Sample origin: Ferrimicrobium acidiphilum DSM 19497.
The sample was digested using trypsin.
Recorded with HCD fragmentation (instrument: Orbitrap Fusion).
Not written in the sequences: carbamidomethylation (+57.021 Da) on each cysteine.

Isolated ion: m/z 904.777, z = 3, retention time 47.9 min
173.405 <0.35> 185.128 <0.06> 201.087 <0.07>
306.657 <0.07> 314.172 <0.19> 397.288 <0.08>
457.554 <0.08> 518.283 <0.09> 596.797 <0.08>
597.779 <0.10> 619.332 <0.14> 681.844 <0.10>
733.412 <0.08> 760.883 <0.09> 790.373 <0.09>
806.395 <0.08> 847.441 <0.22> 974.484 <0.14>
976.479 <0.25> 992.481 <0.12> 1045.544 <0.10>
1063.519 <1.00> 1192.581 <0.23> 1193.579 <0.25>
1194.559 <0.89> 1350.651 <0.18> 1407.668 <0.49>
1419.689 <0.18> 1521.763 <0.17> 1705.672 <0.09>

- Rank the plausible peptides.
  LAEIYDTSVAELGGVMSEDLTEELK (confidence 0.99)

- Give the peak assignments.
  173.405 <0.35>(unknown) 185.128 <0.06>(b2) 201.087 <0.07>(internal AE)
306.657 <0.07>(unknown) 314.172 <0.19>(b3) 397.288 <0.08>(unknown)
457.554 <0.08>(unknown) 518.283 <0.09>(y4) 596.797 <0.08>(unknown)
597.779 <0.10>(y10++) 619.332 <0.14>(y5) 681.844 <0.10>(unknown)
733.412 <0.08>(unknown) 760.883 <0.09>(y14++) 790.373 <0.09>(unknown)
806.395 <0.08>(b7) 847.441 <0.22>(y7) 974.484 <0.14>(b9-H2O)
976.479 <0.25>(y8) 992.481 <0.12>(b9) 1045.544 <0.10>(unknown)
1063.519 <1.00>(b10) 1192.581 <0.23>(b11) 1193.579 <0.25>(b11 M+1)
1194.559 <0.89>(y10) 1350.651 <0.18>(y12) 1407.668 <0.49>(y13)
1419.689 <0.18>(b14) 1521.763 <0.17>(unknown) 1705.672 <0.09>(unknown)